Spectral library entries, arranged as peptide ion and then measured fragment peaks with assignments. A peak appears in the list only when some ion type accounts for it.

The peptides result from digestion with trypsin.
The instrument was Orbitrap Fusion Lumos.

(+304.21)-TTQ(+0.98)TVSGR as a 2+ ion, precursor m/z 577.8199
  158.092 : 40% <y1-NH3>
  175.119 : 68% <y1>
  215.114 : 10% <y2-NH3>
  302.144 : 47% <y3-NH3>
  319.172 : 21% <y3>
  406.263 : 25% <b1>
  519.288 : 90% <y5>
  568.815 : 64% <parent-H2O^2>
  636.353 : 76% <b3>
  648.331 : 26% <y6>
  719.387 : 36% <b4-H2O>
  737.399 : 100% <b4>
  749.376 : 47% <y7>
  818.461 : 23% <b5-H2O>
  836.468 : 43% <b5>
Estimated probability: 0.99

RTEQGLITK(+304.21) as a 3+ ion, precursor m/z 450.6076
  258.132 : 12% <b4^2>
  305.214 : 60% <cleaved tag>
  387.200 : 10% <b3>
  434.294 : 53% <y1-NH3>
  544.282 : 18% <a5>
  552.366 : 100% <y2>
  555.250 : 15% <b5-NH3>
  572.277 : 89% <b5>
  657.365 : 71% <a6>
  665.449 : 17% <y3>
  685.362 : 62% <b6>
Estimated probability: 0.99

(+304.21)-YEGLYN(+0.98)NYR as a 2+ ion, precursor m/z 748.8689
  305.215 : 7% <cleaved tag>
  321.156 : 8% <y2-NH3>
  338.182 : 6% <y2>
  435.198 : 11% <y3-NH3>
  440.282 : 7% <a1>
  452.224 : 100% <y3>
  468.278 : 9% <b1>
  549.241 : 5% <y4-H2O>
  567.252 : 15% <y4>
  597.321 : 7% <b2>
  654.343 : 7% <b3>
  739.431 : 6% <a4>
  767.429 : 14% <b4>
  900.420 : 13% <y7>
  930.487 : 7% <b5>
  1045.514 : 18% <b6>
  1159.562 : 4% <b7>
Estimated probability: 0.99

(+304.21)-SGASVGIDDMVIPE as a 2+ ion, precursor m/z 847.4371
  245.113 : 100% <y2>
  305.214 : 28% <cleaved tag>
  392.245 : 22% <b1>
  401.166 : 23% <internal GIDD>
  520.304 : 13% <b3>
  607.340 : 54% <b4>
  688.394 : 11% <b5-H2O>
  706.403 : 38% <b5>
  763.425 : 48% <b6>
  876.512 : 12% <b7>
  991.540 : 11% <b8>
  1106.570 : 27% <b9>
  1107.567 : 35% <b9 isotope>
  1237.599 : 17% <b10>
  1238.607 : 22% <b10 isotope>
  1336.673 : 11% <b11>
Estimated probability: 0.99

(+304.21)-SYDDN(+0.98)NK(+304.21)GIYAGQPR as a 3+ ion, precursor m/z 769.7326
  255.145 : 30% <y2-NH3>
  305.214 : 16% <cleaved tag>
  392.248 : 20% <b1>
  457.252 : 16% <y4>
  528.288 : 26% <y5>
  670.336 : 24% <b3>
  691.352 : 24% <y6>
  704.404 : 100% <y10^2>
  761.918 : 51% <y11^2>
  763.730 : 24% <parent-H2O^3>
  785.364 : 36% <b4>
  819.430 : 22% <y12^2>
  861.455 : 26% <y8>
  900.392 : 53% <b5>
Estimated probability: 0.99

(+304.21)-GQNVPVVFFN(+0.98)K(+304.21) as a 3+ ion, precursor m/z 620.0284
  120.080 : 26% <imm(F)>
  197.128 : 32% <internal VP>
  296.197 : 17% <internal VPV>
  305.214 : 15% <cleaved tag>
  362.235 : 8% <b1>
  443.263 : 8% <internal PVVF>
  451.318 : 49% <y1>
  490.295 : 19% <b2>
  566.345 : 46% <y2>
  576.336 : 9% <a3>
  604.336 : 100% <b3>
  675.409 : 18% <a4>
  703.405 : 90% <b4>
  713.415 : 41% <y3>
  860.486 : 31% <y4>
  899.527 : 19% <b6>
  959.548 : 5% <y5>
Estimated probability: 0.99